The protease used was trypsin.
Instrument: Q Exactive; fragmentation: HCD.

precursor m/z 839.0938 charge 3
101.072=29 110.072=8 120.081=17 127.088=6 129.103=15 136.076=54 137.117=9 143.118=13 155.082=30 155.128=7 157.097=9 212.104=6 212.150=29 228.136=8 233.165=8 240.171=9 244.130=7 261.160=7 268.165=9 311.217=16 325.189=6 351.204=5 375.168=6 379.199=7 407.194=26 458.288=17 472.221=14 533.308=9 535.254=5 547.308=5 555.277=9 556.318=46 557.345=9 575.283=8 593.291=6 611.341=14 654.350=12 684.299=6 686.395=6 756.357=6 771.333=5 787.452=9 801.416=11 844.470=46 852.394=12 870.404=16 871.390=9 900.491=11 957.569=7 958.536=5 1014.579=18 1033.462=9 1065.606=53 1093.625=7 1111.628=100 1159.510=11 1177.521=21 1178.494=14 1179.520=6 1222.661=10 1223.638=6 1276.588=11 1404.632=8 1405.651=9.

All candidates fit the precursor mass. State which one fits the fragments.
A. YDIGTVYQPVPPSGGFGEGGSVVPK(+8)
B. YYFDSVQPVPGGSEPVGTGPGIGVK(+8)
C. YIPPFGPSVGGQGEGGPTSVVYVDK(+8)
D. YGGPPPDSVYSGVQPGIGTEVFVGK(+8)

It's D: YGGPPPDSVYSGVQPGIGTEVFVGK(+8). Tally of matched b and y ions: 2 for A, 2 for B, 1 for C and 19 for D.

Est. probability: 0.99
Fragment ions: 101.07 is imm(Q) | 120.08 is imm(F) | 127.09 is GP-CO internal | 129.10 is GV-CO internal | 136.08 is imm(Y) | 137.12 is y(1)-H2O+ | 155.08 is GP internal | 155.13 is y(1)+ | 157.10 is GV internal | 212.10 is GGP internal | 212.15 is y(2)+ | 228.14 is VQ internal | 244.13 is SGV internal | 268.17 is PGI internal | 311.22 is y(3)+ | 325.19 is VQP internal | 375.17 is b(4)+ | 407.19 is PPPD internal | 458.29 is y(4)+ | 472.22 is b(5)+ | 547.31 is y(11)-H2O++ | 555.28 is PGIGTE internal | 556.32 is y(11)++ | 593.29 is PPPDSV internal | 611.34 is y(12)-H2O++ | 684.30 is b(7)+ | 686.40 is y(6)+ | 771.33 is b(8)+ | 787.45 is y(7)+ | 844.47 is y(8)+ | 852.39 is b(9)-H2O+ | 870.40 is b(9)+ | 1014.58 is y(10)+ | 1033.46 is b(10)+ | 1093.63 is y(11)-H2O+ | 1111.63 is y(11)+ | 1159.51 is b(12)-H2O+ | 1177.52 is b(12)+ | 1222.66 is y(12)-NH3+ | 1276.59 is b(13)+ | 1404.63 is b(14)+